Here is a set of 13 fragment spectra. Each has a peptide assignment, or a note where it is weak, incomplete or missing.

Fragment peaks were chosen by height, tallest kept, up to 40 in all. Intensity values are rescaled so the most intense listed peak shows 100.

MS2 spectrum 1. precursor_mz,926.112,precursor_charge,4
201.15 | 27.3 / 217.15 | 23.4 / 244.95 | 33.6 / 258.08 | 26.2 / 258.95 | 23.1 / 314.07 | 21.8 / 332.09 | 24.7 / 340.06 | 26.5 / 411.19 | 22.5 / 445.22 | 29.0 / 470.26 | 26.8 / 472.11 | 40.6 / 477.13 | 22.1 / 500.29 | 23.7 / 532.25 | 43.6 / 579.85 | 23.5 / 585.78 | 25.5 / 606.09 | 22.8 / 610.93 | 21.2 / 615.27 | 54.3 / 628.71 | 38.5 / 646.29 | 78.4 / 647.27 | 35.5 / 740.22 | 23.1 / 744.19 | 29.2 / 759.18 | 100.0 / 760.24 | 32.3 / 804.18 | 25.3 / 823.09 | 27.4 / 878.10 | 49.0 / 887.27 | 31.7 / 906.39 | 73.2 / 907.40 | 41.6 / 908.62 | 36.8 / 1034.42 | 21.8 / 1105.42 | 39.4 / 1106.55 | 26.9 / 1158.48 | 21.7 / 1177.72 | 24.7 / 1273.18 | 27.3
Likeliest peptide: no confident match

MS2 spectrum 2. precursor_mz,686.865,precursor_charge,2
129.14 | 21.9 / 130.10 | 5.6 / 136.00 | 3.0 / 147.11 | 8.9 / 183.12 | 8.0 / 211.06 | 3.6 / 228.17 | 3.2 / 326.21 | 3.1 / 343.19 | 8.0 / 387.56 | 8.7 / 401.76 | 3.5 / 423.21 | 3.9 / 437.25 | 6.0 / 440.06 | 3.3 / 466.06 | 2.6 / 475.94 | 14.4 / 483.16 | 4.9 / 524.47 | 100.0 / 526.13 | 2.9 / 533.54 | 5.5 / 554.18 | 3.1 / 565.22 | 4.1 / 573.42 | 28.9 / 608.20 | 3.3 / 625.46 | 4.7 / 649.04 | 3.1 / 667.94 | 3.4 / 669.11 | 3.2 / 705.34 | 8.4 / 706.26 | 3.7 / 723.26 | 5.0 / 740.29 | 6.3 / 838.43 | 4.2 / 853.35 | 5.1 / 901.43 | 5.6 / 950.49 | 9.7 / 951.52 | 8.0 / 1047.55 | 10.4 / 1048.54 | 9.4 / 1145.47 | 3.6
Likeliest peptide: KVPPIDAAAS(+79.97)PVK
Assignment confidence: 99%
Peak assignments:
y1	147.11
y3	343.19
y7	723.26
y8	838.43
y10	1048.54
y11	1145.47
y11 2+	573.42
y1-H2O	129.14
y3-NH3	326.21
y5-H3PO4	483.16
y7-H3PO4	625.46
y7-H2O	705.34
y8-H3PO4	740.29
y9-H3PO4	853.35
y10-H3PO4	950.49
y10-H3PO4 2+	475.94
y11-H3PO4	1047.55
y11-H3PO4 2+	524.47
b2-NH3	211.06

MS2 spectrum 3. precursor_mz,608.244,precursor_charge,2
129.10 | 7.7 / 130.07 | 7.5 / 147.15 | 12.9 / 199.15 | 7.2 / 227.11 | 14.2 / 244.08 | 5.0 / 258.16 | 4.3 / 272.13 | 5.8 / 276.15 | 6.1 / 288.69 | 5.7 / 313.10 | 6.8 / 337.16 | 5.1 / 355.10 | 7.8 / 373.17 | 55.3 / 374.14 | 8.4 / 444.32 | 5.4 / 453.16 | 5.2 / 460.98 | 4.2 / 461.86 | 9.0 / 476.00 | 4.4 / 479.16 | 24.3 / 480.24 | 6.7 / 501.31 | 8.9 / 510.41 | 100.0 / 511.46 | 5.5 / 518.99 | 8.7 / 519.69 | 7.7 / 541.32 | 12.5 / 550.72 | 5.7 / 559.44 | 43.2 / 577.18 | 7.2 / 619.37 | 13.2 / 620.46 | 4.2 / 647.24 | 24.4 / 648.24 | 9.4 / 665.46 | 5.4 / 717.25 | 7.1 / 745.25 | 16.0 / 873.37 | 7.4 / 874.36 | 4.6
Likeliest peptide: SRS(+79.97)PS(+79.97)PAPEK
Assignment confidence: 98%
Peak assignments:
y1	147.15
y2	276.15
y3	373.17
y4	444.32
y5	541.32
b2	244.08
y1-H2O	129.10
y2-H2O	258.16
b2-NH3	227.11
b3-H3PO4	313.10
b5-H3PO4	577.18
b7-H3PO4	745.25
b8-H2O 2+	461.86
a5	647.24
p-H3PO4 2+	559.44
y3 isotope	374.14

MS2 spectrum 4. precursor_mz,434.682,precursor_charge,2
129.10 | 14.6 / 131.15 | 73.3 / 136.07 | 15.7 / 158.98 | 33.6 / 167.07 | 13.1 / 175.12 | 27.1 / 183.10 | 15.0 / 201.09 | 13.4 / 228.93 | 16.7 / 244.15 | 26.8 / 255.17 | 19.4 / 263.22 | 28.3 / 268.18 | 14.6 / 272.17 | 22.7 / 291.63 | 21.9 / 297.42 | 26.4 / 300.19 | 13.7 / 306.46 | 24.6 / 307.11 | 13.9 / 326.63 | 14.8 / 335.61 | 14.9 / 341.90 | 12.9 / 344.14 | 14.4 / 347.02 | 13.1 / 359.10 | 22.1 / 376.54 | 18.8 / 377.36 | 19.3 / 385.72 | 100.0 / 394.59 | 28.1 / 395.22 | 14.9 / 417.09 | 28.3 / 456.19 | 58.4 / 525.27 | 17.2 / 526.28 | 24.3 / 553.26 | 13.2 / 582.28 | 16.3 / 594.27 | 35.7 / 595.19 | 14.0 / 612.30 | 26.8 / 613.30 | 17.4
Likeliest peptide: SASS(+79.97)PSPR
Assignment confidence: 85%
Competing matches: SAS(+79.97)SPSPR 10%
The doubt is over which residue is modified.
Peak assignments, taking the likeliest candidate:
y1	175.12
y2	272.17
y3	359.10
y4	456.19
b2	158.98
y5-H3PO4	525.27
y6-H3PO4	612.30
a2	131.15
p-H3PO4 2+	385.72

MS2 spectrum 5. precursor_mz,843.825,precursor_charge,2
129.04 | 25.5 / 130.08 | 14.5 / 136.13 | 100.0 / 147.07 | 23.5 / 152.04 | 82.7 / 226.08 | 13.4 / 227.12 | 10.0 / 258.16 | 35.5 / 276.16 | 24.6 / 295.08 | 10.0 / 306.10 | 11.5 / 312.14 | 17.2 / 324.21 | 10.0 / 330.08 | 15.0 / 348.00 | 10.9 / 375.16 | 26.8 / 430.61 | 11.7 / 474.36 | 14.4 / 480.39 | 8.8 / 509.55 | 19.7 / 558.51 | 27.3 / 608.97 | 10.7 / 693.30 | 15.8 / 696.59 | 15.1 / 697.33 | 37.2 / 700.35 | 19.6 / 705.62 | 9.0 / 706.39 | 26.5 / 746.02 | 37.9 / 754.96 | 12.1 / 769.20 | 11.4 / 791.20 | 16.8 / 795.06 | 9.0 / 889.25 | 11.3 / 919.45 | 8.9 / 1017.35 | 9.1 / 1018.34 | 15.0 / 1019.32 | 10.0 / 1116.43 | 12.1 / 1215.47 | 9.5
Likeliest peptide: RS(+79.97)SS(+79.97)ELS(+79.97)PEVVEK
Assignment confidence: 55%
Competing matches: RS(+79.97)S(+79.97)SELS(+79.97)PEVVEK 30%; RSS(+79.97)S(+79.97)ELS(+79.97)PEVVEK 5%
The doubt is over which residue is modified.
Peak assignments, taking the likeliest candidate:
y1	147.07
y2	276.16
y3	375.16
y4	474.36
y6	700.35
b2	324.21
b11 2+	706.39
y2-H2O	258.16
b2-H3PO4	226.08
b2-H2O	306.10
b7-H3PO4	889.25
b11-H2O 2+	697.33
a1 or y1-H2O	129.04
p-H3PO4 2+	795.06

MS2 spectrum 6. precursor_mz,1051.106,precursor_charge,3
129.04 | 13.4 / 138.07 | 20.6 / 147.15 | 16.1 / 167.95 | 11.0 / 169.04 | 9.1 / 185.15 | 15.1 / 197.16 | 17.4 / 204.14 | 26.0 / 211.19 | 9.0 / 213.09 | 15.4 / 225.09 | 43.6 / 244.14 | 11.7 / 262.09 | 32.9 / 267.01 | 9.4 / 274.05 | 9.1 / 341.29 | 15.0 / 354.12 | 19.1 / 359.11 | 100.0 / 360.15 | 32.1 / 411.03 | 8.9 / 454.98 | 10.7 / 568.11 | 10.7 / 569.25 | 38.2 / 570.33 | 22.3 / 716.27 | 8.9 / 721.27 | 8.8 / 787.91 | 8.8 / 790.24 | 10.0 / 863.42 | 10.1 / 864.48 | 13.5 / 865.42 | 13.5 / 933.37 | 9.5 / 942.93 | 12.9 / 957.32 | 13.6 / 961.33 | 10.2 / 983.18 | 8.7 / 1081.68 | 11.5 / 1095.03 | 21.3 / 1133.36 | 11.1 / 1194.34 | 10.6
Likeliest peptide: unidentified

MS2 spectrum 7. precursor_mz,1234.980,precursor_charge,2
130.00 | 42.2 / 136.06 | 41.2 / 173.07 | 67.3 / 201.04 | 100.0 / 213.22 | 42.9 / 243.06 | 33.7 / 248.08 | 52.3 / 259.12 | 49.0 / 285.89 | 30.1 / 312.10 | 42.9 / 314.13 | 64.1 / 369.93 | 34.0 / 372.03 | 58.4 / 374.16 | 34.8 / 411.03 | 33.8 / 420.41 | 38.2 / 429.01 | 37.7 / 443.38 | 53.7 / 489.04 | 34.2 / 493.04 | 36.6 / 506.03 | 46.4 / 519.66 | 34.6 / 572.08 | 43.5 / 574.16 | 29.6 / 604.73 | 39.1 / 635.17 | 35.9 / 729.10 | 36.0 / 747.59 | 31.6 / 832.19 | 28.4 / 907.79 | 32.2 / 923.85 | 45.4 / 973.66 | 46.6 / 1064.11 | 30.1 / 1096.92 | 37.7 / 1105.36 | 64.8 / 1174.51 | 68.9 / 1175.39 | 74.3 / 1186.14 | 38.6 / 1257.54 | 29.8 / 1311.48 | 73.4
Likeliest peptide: unassigned

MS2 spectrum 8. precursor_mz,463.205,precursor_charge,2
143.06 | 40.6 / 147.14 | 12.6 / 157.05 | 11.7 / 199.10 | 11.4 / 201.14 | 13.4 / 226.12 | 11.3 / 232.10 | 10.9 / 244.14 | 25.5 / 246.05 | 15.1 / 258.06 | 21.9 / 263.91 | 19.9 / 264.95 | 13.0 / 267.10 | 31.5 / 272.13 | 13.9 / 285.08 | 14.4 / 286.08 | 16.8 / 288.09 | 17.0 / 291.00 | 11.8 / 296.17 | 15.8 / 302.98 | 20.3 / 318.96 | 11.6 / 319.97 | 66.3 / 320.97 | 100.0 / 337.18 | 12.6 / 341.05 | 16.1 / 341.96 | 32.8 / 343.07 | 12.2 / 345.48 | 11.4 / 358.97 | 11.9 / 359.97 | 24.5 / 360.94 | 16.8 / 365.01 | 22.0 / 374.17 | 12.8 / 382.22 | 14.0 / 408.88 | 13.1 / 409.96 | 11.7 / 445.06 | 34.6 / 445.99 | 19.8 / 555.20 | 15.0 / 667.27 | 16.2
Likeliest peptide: no confident match

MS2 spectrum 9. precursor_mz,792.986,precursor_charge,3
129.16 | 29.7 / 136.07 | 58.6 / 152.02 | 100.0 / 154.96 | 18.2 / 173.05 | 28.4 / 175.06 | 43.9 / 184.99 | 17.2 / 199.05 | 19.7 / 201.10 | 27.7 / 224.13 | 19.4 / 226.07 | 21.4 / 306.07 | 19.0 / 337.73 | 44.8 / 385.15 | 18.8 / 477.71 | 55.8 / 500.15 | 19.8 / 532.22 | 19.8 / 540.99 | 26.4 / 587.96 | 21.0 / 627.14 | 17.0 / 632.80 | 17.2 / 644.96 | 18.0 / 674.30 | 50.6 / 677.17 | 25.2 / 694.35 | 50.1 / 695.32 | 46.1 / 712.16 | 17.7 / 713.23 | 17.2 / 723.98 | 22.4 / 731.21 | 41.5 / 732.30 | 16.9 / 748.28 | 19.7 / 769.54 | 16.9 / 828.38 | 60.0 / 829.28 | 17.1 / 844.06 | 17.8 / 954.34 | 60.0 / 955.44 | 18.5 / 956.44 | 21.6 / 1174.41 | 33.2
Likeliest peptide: not identified

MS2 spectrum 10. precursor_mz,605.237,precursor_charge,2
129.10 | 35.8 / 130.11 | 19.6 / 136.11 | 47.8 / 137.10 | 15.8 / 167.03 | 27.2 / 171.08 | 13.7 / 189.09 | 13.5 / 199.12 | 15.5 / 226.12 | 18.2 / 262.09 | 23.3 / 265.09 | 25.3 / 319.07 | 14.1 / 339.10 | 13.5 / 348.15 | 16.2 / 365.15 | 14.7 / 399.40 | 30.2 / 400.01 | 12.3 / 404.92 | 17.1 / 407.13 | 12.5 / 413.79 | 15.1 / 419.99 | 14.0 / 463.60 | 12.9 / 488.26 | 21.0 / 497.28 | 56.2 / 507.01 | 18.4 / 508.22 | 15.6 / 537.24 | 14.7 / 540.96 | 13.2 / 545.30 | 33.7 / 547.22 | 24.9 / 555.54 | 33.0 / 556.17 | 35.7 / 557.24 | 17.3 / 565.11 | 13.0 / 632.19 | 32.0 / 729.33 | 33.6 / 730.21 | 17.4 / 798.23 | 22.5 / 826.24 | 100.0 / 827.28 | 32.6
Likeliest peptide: ESPS(+79.97)PSGPEDK
Assignment confidence: 90%
Competing matches: ES(+79.97)PSPSGPEDK 5%
The doubt is over which residue is modified.
Peak assignments, taking the likeliest candidate:
y2	262.09
y4	488.26
y5	545.30
y6	632.19
y7	729.33
y7 2+	365.15
y9 2+	497.28
y10 2+	540.96
y1-H2O	129.10
b2-H2O	199.12
a2	189.09
p-H3PO4 2+	556.17
y7 isotope	730.21

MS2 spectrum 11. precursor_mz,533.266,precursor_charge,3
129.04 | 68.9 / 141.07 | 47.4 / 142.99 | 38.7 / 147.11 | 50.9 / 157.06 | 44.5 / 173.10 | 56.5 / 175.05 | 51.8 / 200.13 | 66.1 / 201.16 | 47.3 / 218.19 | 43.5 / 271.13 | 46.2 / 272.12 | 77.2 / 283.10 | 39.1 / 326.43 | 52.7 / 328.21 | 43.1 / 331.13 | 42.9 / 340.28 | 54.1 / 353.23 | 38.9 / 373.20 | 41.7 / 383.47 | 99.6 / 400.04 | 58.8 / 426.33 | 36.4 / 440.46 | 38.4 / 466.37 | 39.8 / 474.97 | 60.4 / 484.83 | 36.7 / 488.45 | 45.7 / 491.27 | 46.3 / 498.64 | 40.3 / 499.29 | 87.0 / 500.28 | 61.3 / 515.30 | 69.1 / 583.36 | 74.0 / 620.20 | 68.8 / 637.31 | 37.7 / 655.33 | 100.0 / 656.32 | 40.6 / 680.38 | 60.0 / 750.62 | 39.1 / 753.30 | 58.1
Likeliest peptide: AGAVTSSASLSS(+79.97)PALAK
Assignment confidence: 85%
Competing matches: AGAVTSSASLS(+79.97)SPALAK 10%
The doubt is over which residue is modified.
Peak assignments, taking the likeliest candidate:
y1	147.11
y2	218.19
y3	331.13
y5	499.29
y7	753.30
b2	129.04
y7-H3PO4	655.33
b3 or y2-H2O	200.13
y7-H3PO4 isotope	656.32

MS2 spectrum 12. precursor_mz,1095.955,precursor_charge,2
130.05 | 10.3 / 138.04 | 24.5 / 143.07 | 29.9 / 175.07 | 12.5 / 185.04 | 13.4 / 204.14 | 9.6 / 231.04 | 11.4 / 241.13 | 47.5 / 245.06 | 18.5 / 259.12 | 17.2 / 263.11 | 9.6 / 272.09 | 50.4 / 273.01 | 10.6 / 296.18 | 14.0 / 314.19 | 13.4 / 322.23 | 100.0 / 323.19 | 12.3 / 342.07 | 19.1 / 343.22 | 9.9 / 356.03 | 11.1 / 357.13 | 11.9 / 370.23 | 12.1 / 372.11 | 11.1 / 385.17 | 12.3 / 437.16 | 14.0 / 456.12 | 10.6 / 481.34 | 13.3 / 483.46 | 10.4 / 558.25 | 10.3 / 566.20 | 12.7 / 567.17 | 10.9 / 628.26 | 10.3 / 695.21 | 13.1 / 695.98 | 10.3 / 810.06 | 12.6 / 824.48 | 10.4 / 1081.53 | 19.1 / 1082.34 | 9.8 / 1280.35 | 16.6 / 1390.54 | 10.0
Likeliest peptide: AAELAETQS(+79.97)EEEKEEDFR
Assignment confidence: 50%
Competing matches: AAELAET(+79.97)QSEEEKEEDFR 45%
The doubt is over which residue is modified.
Peak assignments, taking the likeliest candidate:
y1	175.07
y2	322.23
y3	437.16
y4	566.20
y5	695.21
y8	1081.53
b2	143.07
b3	272.09
b4	385.17
b5	456.12
a4	357.13
y8 isotope	1082.34

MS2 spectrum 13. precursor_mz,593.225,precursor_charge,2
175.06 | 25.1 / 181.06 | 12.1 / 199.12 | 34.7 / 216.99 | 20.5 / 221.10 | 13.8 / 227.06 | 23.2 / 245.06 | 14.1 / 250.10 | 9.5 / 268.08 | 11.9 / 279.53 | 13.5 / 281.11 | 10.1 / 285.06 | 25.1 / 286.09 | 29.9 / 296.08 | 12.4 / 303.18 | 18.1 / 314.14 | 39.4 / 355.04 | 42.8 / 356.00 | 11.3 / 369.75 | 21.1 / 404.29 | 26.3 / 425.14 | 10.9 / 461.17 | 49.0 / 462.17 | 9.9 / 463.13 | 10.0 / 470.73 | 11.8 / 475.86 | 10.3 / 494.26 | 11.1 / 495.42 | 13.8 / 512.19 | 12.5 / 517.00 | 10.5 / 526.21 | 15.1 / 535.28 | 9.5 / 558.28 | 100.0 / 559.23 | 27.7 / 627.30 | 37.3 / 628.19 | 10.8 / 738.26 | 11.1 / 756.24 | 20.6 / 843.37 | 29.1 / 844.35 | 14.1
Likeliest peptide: EDSES(+79.97)PGTQR
Assignment confidence: 90%
Competing matches: EDS(+79.97)ESPGTQR 5%
The doubt is over which residue is modified.
Peak assignments, taking the likeliest candidate:
y1	175.06
y2	303.18
y3	404.29
y5	558.28
b2	245.06
y2-H2O	285.06
y2-NH3	286.09
y6-H3PO4	627.30
y8-H3PO4	843.37
b2-H2O	227.06
a2	216.99
y6-H3PO4 2+ or b3-H2O	314.14
b4 or y4	461.17
y5 isotope	559.23
y8-H3PO4 isotope	844.35

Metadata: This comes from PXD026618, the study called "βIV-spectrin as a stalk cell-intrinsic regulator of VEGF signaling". Organism: Mus musculus. The study asks how the cytoskeletal protein betaIV-spectrin regulates sprouting angiogenesis and VEGF receptor 2 signaling. Proteomes and phosphoproteomes of control and betaIV-spectrin knockdown (shRNA) mouse embryonic endothelial cells were compared by label-free LC-MS/MS. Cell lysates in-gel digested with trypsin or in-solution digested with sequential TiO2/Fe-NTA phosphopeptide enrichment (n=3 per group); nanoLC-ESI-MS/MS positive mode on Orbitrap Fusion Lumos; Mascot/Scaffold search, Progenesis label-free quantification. The peptides were measured on Orbitrap Fusion Lumos. Expect fragment mass errors of up to 0.5 m/z.